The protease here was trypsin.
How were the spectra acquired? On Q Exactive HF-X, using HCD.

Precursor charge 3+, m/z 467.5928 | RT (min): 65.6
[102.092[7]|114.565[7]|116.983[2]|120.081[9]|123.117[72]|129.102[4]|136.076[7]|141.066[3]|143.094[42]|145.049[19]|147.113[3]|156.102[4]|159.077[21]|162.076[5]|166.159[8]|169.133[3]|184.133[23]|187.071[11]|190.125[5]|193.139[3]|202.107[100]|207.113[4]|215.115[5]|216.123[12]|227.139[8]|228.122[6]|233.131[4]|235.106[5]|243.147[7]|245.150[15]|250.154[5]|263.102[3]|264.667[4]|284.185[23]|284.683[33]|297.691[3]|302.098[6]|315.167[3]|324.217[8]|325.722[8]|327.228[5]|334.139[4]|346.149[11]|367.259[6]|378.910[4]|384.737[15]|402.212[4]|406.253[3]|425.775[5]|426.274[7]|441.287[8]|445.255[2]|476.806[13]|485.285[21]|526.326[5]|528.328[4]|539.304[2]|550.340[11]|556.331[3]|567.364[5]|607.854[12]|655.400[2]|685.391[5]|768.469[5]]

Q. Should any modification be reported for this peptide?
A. No modification to report.

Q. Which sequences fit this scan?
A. DADFALLVGARPR, 99%

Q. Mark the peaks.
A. a2 (159.077); y9(2+) (476.806); y11(2+) (607.854); b2 (187.071); y10(2+) (550.340); imm. F (120.081); y8(2+) (441.287); b3 (302.098); y5 (556.331); y5-NH3 (539.304); y6 (655.400)